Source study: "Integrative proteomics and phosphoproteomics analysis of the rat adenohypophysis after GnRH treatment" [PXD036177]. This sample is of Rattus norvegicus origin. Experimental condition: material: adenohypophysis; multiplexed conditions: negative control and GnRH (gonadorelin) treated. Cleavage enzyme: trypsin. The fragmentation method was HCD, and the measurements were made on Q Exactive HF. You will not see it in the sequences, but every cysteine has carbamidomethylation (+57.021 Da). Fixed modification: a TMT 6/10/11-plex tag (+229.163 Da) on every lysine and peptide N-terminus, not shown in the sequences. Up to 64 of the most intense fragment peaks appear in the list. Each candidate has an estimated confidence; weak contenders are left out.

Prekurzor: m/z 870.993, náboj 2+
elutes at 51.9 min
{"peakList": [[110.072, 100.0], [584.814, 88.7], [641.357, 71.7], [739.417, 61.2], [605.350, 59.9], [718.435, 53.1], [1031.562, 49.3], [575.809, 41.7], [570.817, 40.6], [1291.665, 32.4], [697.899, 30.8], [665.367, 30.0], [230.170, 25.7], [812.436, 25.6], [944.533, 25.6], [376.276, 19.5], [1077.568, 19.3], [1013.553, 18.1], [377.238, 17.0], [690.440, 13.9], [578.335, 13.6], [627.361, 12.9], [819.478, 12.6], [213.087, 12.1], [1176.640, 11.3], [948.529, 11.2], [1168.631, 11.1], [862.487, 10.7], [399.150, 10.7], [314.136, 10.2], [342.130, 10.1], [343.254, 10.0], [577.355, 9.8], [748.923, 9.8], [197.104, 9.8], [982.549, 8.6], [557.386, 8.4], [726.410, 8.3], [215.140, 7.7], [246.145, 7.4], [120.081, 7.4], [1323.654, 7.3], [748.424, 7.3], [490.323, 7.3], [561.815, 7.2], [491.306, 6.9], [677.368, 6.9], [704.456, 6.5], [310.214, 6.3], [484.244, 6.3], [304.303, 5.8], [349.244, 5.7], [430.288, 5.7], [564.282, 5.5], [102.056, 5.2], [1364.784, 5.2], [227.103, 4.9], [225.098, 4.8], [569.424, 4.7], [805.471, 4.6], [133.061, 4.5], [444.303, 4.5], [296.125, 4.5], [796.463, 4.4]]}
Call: FLDIPESHLLTLN [almost certain]
PTMs: only the fixed ones | Molecular formula: C78[13C]4H130N17[15N]O23 | Calculated monoisotopic mass: 1739.9661 Da | Matched intensity: 67% | Bonds covered: 11 of 12 | Measured neutral mass: 1739.971 Da | Peptide ends: one end was not made by the enzyme | Residues the ladder does not order: P5-E6
Peak assignments:
102.06  imm. E
110.07  imm. H
120.08  imm. F
133.06  y1
197.10  int SH-28
215.14  int LT
225.10  int SH
227.10  int PE
230.17  intact tag
246.15  y2
296.13  int PES-18
314.14  int PES
349.24  a1
377.24  b1
490.32  b2
564.28  int PESHL
575.81  b8-18^2
577.36  a3
584.81  b8^2
605.35  b3
641.36  b9^2
690.44  a4
697.90  b10^2
718.44  b4
739.42  b11-18^2
748.42  b11^2
748.92  b11^2+i
944.53  b6
1013.55  b7-18
1031.56  b7
1168.63  b8